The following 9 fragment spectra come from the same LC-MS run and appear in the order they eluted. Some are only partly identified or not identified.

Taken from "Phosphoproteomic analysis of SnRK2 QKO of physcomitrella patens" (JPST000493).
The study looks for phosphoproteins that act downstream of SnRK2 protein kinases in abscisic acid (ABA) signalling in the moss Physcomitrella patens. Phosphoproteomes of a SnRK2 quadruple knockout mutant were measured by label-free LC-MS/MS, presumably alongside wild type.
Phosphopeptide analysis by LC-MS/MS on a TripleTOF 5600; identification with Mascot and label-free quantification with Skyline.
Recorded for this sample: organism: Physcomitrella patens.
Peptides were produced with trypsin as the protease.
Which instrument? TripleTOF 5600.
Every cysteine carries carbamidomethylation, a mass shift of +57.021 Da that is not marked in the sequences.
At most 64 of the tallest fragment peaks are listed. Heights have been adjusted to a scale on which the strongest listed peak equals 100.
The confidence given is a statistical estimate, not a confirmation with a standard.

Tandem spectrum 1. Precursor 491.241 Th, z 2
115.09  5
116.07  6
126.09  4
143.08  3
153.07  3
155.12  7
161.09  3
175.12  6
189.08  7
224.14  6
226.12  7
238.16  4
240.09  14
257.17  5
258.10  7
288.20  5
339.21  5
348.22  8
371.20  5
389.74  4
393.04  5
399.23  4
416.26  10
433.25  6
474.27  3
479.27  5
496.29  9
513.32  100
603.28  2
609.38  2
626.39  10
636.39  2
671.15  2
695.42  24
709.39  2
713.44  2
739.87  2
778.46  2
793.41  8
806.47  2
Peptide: STS(ph)LPQLR
Match confidence: 99%
Other candidates: -
Calculated monoisotopic mass: 980.4692 Da
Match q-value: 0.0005
Fragment ions:
- 175.12: y1+
- 288.20: y2+
- 416.26: y3+
- 513.32: y4+
- 626.39: y5+
- 793.41: y6+
- 399.23: y3-NH3+
- 496.29: y4-NH3+
- 695.42: y6-H3PO4+
- 348.22: y6-H3PO4++
- 258.10: b3-H3PO4+
- 371.20: b4-H3PO4+
- 709.39: b7-H3PO4+
- 161.09: a2+
- 226.12: int PQ

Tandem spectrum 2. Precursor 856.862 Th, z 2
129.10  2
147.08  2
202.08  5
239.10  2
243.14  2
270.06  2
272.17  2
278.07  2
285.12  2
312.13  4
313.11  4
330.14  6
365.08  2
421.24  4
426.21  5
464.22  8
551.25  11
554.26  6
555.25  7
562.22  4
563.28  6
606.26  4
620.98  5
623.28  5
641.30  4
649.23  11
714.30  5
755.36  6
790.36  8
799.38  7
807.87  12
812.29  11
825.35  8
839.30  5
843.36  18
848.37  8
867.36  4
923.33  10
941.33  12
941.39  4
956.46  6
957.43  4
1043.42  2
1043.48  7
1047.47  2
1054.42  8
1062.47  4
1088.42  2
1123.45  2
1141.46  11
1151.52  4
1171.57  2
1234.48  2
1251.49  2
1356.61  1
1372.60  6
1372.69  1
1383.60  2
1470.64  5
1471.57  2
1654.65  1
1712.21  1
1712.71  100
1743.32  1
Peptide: ELSNQSIEYSYS(ph)GR
Match confidence: 98%
Other candidates: -
Calculated monoisotopic mass: 1711.7091 Da
Fragment ions:
- 649.23: y5+
- 812.29: y6+
- 941.33: y7+
- 1054.42: y8+
- 1141.46: y9+
- 243.14: b2+
- 1151.52: b10+
- 464.22: y4-H3PO4+
- 551.25: y5-H3PO4+
- 843.36: y7-H3PO4+
- 923.33: y7-H2O+
- 956.46: y8-H3PO4+
- 1043.48: y9-H3PO4+
- 1123.45: y9-H2O+
- 562.22: y9-H2O++
- 1251.49: y10-H2O+
- 1372.60: y12-H3PO4+
- 554.26: b5-H2O+
- 555.25: b5-NH3+
- 641.30: b6-H2O+
- 755.36: b7-NH3+
- 1047.47: b9-NH3+
- 1383.60: b12-H3PO4+
- 807.87: precursor-H3PO4++
- 1712.71: precursor+
- 202.08: int SN

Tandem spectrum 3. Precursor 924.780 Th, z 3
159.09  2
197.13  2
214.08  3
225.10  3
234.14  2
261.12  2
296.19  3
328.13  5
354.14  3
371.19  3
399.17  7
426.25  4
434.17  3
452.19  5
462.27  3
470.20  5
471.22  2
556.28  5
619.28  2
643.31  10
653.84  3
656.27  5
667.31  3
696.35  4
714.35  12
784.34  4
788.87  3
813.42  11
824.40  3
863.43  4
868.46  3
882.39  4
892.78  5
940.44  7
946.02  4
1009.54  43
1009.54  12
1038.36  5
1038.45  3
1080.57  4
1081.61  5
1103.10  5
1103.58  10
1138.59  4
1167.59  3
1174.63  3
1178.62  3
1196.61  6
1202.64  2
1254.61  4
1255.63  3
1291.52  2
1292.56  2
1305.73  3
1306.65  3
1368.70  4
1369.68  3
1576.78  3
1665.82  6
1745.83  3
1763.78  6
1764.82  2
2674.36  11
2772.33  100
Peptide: S(ph)GSGGAAWQRPGVLNSSAPVVASGQHSK
Match confidence: 50%
Other candidates: SGS(ph)GGAAWQRPGVLNSSAPVVASGQHSK [45%]
These differ only in where the modification sits.
Fragment ions, taking the likeliest candidate:
- 234.14: y2+
- 556.28: y5+
- 643.31: y6+
- 714.35: y7+
- 813.42: y8+
- 1009.54: y10+
- 1080.57: y11+
- 1167.59: y12+
- 1368.70: y14+
- 946.02: y19++
- 1138.59: y22++
- 1202.64: y24++
- 1763.78: b18+
- 882.39: b18++
- 696.35: y7-H2O+
- 214.08: b3-H3PO4+
- 328.13: b5-H3PO4+
- 399.17: b6-H3PO4+
- 470.20: b7-H3PO4+
- 656.27: b8-H3PO4+
- 784.34: b9-H3PO4+
- 940.44: b10-H3PO4+
- 1306.65: b14-H3PO4+
- 653.84: b14-H3PO4++
- 1665.82: b18-H3PO4+
- 2772.33: precursor+
- 159.09: immonium W

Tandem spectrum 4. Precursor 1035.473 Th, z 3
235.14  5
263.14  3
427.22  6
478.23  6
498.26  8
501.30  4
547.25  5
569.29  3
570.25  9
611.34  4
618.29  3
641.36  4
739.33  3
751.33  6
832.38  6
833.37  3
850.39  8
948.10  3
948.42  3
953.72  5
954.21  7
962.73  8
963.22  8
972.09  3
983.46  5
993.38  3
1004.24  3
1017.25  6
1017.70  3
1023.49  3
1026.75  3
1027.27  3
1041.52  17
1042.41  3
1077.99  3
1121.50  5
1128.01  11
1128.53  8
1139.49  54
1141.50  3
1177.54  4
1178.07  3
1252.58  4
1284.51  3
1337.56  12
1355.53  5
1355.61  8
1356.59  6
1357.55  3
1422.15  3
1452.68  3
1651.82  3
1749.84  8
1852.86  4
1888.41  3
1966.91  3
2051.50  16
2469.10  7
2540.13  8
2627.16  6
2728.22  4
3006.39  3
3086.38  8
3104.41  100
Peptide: VYNTSADVTM(ox)DAAPTVEAIPSTDAS(ph)PEKK
Match confidence: 90%
Other candidates: -
Calculated monoisotopic mass: 3103.3945 Da
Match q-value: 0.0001
Fragment ions:
- 501.30: y4+
- 739.33: y6+
- 1139.49: y10+
- 570.25: y10++
- 1252.58: y11+
- 1452.68: y13+
- 1749.84: y16+
- 1128.01: y21++
- 1177.54: y22++
- 2469.10: y23+
- 2540.13: y24+
- 2627.16: y25+
- 2728.22: y26+
- 948.10: y27+++
- 263.14: b2+
- 478.23: b4+
- 751.33: b7+
- 850.39: b8+
- 641.36: y6-H3PO4+
- 1041.52: y10-H3PO4+
- 1121.50: y10-H2O+
- 1651.82: y16-H3PO4+
- 1355.61: y26-H2O++
- 547.25: b5-H2O+
- 618.29: b6-H2O+
- 832.38: b8-H2O+
- 833.37: b8-NH3+
- 1337.56: b13-H2O+
- 235.14: a2+
- 3104.41: precursor+
- 498.26: int PTVEA
- 611.34: int PTVEAI

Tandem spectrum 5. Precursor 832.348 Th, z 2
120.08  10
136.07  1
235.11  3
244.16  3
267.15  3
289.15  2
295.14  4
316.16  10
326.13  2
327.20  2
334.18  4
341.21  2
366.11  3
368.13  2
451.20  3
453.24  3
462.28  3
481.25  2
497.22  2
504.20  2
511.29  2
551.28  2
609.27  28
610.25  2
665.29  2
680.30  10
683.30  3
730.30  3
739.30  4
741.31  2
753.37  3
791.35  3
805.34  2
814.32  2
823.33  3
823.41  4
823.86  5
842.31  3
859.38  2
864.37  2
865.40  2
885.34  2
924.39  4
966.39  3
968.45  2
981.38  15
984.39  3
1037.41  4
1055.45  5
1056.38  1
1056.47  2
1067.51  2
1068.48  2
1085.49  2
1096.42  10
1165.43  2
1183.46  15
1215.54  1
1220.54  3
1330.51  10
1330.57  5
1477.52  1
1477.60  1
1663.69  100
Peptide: VSFFSDGDEAPST(ph)PK
Match confidence: 85%
Other candidates: VSFFSDGDEAPS(ph)TPK [15%]
These differ only in where the modification sits.
Calculated monoisotopic mass: 1662.6814 Da
Fragment ions, taking the likeliest candidate:
- 244.16: y2+
- 609.27: y5+
- 680.30: y6+
- 924.39: y8+
- 981.38: y9+
- 1096.42: y10+
- 1183.46: y11+
- 1330.51: y12+
- 1477.60: y13+
- 739.30: y13++
- 334.18: b3+
- 481.25: b4+
- 683.30: b6+
- 984.39: b9+
- 1055.45: b10+
- 327.20: y3-H3PO4+
- 511.29: y5-H3PO4+
- 1085.49: y11-H3PO4+
- 1165.43: y11-H2O+
- 730.30: y13-H2O++
- 316.16: b3-H2O+
- 665.29: b6-H2O+
- 966.39: b9-H2O+
- 1037.41: b10-H2O+
- 1663.69: precursor+
- 267.15: int FF-CO
- 295.14: int FF
- 366.11: int PST(ph)
- 120.08: immonium F

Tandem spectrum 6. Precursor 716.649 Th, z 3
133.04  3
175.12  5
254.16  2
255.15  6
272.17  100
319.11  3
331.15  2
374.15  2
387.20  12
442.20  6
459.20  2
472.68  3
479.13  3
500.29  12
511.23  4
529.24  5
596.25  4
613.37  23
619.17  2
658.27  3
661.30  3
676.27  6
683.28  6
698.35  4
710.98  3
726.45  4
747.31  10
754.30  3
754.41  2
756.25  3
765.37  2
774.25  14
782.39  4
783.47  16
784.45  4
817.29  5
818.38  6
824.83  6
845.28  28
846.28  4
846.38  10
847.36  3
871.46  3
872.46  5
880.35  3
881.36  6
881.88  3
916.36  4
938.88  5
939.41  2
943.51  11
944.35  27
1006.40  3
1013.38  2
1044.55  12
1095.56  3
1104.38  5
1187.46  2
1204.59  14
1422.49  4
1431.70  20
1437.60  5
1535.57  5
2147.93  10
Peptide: RSES(ph)SM(ox)AVCTCGLIIDPR
Match confidence: 50%
Other candidates: RS(ph)ESSM(ox)AVCTCGLIIDPR [35%]; RSESS(ph)M(ox)AVCTCGLIIDPR [10%]
These differ only in where the modification sits.
Fragment ions, taking the likeliest candidate:
- 175.12: y1+
- 272.17: y2+
- 387.20: y3+
- 500.29: y4+
- 613.37: y5+
- 726.45: y6+
- 783.47: y7+
- 943.51: y8+
- 1044.55: y9+
- 1204.59: y10+
- 774.25: b6+
- 845.28: b7+
- 944.35: b8+
- 472.68: b8++
- 1104.38: b9+
- 1422.49: b12+
- 1535.57: b13+
- 824.83: b14++
- 881.36: b15++
- 938.88: b16++
- 254.16: y2-H2O+
- 255.15: y2-NH3+
- 442.20: b4-H3PO4+
- 529.24: b5-H3PO4+
- 676.27: b6-H3PO4+
- 756.25: b6-H2O+
- 747.31: b7-H3PO4+
- 374.15: b7-H3PO4++
- 846.38: b8-H3PO4+
- 880.35: b8-CH4SO+
- 1006.40: b9-H3PO4+
- 1437.60: b13-H3PO4+
- 817.29: a7+
- 916.36: a8+
- 710.98: precursor-NH3+++
- 2147.93: precursor+
- 319.11: int TCG
- 133.04: immonium C(cam)

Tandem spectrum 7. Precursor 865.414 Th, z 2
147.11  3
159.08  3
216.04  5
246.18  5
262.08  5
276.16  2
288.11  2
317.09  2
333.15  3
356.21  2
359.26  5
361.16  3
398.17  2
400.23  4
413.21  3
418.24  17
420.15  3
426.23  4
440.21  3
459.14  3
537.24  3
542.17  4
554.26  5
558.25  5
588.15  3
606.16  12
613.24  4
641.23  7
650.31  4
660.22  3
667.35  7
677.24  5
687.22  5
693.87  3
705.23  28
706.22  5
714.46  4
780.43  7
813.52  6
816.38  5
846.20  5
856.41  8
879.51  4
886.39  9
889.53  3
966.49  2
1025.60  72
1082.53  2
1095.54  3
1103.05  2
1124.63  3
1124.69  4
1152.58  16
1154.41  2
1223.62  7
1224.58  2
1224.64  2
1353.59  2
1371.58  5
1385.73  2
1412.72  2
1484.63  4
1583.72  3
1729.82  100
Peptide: Y(ph)TGGM(ox)VPDVNQIIVK
Match confidence: 95%
Other candidates: -
Calculated monoisotopic mass: 1728.8158 Da
Fragment ions:
- 147.11: y1+
- 246.18: y2+
- 359.26: y3+
- 714.46: y6+
- 813.52: y7+
- 1025.60: y9+
- 1124.69: y10+
- 1385.73: y13+
- 606.16: b5+
- 705.23: b6+
- 1371.58: b12+
- 1484.63: b13+
- 1583.72: b14+
- 588.15: b5-H2O+
- 641.23: b6-CH4SO+
- 687.22: b6-H2O+
- 216.04: a1+
- 317.09: a2+
- 677.24: a6+
- 856.41: precursor-H2O++
- 1729.82: precursor+
- 554.26: int PDVNQ

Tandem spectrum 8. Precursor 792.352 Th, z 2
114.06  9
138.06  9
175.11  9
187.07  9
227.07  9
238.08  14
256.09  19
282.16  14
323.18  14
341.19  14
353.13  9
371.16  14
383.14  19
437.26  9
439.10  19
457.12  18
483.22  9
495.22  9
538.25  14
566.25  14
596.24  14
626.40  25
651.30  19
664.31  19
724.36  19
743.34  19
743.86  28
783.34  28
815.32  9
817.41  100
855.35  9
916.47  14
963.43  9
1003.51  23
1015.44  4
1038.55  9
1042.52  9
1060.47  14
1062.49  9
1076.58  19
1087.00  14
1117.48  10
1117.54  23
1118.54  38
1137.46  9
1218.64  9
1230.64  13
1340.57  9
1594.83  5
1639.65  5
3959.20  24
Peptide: GES(ph)LGGSVPSADAAASK
Match confidence: 90%
Other candidates: -
Calculated monoisotopic mass: 1582.6876 Da
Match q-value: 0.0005
Fragment ions:
- 817.41: y9+
- 916.47: y10+
- 1003.51: y11+
- 1117.54: y13+
- 1230.64: y14+
- 187.07: b2+
- 1137.46: b12+
- 1042.52: y12-H2O+
- 256.09: b3-H3PO4+
- 483.22: b6-H3PO4+
- 783.34: precursor-H2O++
- 341.19: int GSVP
- 371.16: int PSAD

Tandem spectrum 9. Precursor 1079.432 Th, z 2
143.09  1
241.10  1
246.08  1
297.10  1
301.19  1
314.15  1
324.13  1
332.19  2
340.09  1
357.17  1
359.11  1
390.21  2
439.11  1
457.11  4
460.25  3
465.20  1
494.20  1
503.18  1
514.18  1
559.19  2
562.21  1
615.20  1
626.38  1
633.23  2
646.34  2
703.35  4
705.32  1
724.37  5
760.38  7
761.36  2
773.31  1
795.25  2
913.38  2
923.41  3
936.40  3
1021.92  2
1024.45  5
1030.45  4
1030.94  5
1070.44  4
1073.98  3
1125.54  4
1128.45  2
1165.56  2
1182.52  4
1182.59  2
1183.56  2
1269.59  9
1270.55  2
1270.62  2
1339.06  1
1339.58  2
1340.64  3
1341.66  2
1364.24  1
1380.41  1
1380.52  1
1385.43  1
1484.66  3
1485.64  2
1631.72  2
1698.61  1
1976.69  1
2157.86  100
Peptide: TSS(ph)GNM(ox)GSASGTTYGGWQGQK
Match confidence: 50%
Other candidates: T(ph)SSGNM(ox)GSASGTTYGGWQGQK [25%]; TS(ph)SGNM(ox)GSASGTTYGGWQGQK [20%]
These differ only in where the modification sits.
Fragment ions, taking the likeliest candidate:
- 332.19: y3+
- 460.25: y4+
- 646.34: y5+
- 703.35: y6+
- 760.38: y7+
- 1125.54: y10+
- 1269.59: y12+
- 1340.64: y13+
- 1484.66: y15+
- 1631.72: y16+
- 1698.61: b17+
- 705.32: y14-H2O++
- 936.40: y19-H3PO4++
- 633.23: b7-H3PO4+
- 1030.45: precursor-H3PO4++
- 1070.44: precursor-H2O++
- 2157.86: precursor+
- 314.15: int QGQ